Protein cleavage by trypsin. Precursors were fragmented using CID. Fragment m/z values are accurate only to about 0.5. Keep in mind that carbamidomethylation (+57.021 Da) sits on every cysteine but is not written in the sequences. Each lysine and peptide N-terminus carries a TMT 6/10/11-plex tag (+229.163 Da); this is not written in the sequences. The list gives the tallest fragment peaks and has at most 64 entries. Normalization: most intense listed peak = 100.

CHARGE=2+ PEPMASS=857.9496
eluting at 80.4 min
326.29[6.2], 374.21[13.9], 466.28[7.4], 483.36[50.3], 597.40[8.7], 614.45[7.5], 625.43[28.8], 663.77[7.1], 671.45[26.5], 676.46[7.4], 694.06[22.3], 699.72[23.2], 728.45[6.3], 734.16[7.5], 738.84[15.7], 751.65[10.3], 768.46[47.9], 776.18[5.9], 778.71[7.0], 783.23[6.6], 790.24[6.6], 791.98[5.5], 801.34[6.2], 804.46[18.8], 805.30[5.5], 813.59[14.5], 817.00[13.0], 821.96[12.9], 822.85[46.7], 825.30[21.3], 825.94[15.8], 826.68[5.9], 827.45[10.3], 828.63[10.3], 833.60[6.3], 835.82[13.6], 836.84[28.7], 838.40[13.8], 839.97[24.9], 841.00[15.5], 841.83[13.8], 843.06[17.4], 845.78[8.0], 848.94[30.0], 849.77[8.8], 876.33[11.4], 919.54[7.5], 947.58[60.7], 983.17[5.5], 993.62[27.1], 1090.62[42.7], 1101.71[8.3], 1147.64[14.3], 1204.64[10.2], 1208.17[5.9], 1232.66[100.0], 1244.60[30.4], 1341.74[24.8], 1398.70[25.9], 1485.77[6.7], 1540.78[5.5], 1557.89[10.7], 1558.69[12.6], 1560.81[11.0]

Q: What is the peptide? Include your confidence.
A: SGPPGPPGAPGMPPGGR
Probability correct: 0.99

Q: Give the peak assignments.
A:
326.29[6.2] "n/a", 374.21[13.9] "b2", 466.28[7.4] "y5-NH3", 483.36[50.3] "y5", 597.40[8.7] "a5", 614.45[7.5] "y6", 625.43[28.8] "b5", 663.77[7.1] "n/a", 671.45[26.5] "y7 or y15 2+", 676.46[7.4] "n/a", 694.06[22.3] "n/a", 699.72[23.2] "n/a", 728.45[6.3] "n/a", 734.16[7.5] "n/a", 738.84[15.7] "n/a", 751.65[10.3] "n/a", 768.46[47.9] "y8", 776.18[5.9] "n/a", 778.71[7.0] "n/a", 783.23[6.6] "n/a", 790.24[6.6] "n/a", 791.98[5.5] "n/a", 801.34[6.2] "n/a", 804.46[18.8] "n/a", 805.30[5.5] "n/a", 813.59[14.5] "n/a", 817.00[13.0] "n/a", 821.96[12.9] "n/a", 822.85[46.7] "n/a", 825.30[21.3] "n/a", 825.94[15.8] "n/a", 826.68[5.9] "n/a", 827.45[10.3] "n/a", 828.63[10.3] "n/a", 833.60[6.3] "n/a", 835.82[13.6] "n/a", 836.84[28.7] "n/a", 838.40[13.8] "n/a", 839.97[24.9] "n/a", 841.00[15.5] "n/a", 841.83[13.8] "n/a", 843.06[17.4] "n/a", 845.78[8.0] "n/a", 848.94[30.0] "prec-H2O 2+", 849.77[8.8] "n/a", 876.33[11.4] "n/a", 919.54[7.5] "a9", 947.58[60.7] "b9", 983.17[5.5] "n/a", 993.62[27.1] "y11", 1090.62[42.7] "y12", 1101.71[8.3] "b11", 1147.64[14.3] "y13", 1204.64[10.2] "n/a", 1208.17[5.9] "n/a", 1232.66[100.0] "b12", 1244.60[30.4] "y14", 1341.74[24.8] "y15", 1398.70[25.9] "y16", 1485.77[6.7] "n/a", 1540.78[5.5] "b16", 1557.89[10.7] "n/a", 1558.69[12.6] "n/a", 1560.81[11.0] "n/a"

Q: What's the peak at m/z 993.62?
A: m/z 993.62 is assigned as y11, that is, the last 11 residues (PGAPGMPPGGR), charge 1+.

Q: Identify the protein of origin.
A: Far upstream element-binding protein 2 (Khsrp, Q3U0V1), residues 396 to 412.

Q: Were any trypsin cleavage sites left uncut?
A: Zero.

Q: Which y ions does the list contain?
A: y5, y6, y8, y11, y12, y13, y14, y15 and y16.